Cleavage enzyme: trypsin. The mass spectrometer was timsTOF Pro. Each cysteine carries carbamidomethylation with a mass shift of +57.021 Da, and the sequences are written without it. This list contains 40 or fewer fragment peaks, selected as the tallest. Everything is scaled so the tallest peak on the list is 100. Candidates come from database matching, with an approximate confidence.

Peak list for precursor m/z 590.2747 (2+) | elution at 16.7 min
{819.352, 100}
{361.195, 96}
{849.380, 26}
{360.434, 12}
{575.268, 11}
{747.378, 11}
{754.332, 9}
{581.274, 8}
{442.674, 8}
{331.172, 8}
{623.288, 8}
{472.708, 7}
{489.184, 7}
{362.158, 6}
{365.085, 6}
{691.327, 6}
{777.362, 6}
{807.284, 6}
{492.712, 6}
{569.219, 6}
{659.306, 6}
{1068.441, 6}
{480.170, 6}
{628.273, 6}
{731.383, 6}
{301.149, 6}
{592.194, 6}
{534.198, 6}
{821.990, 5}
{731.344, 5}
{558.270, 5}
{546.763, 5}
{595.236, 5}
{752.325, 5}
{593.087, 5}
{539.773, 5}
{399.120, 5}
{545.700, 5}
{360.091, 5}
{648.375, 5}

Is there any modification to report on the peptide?
No, nothing to report.

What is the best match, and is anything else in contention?
SSRPEFDWR
How sure: confident, 98%
Competing matches: none

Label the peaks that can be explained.
y2 +WR 361.20
y4 +FD 623.29
y5 +E 752.33
y6 +P 849.38
y8^2+ +SR 546.76
b3 +SSR 331.17
b7 819.35
precursor-18^2+ 581.27

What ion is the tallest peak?
Ion b7 is the peak at m/z 819.352: the first 7 residues (SSRPEFD), charge 1+.

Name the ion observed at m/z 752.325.
Peak at m/z 752.325, assigned y5: the last 5 residues (EFDWR), charge 1+.

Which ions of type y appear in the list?
y2, y4, y5, y6 and y8.

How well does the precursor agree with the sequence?
Error -10.2 ppm vs. calculated m/z 590.2807.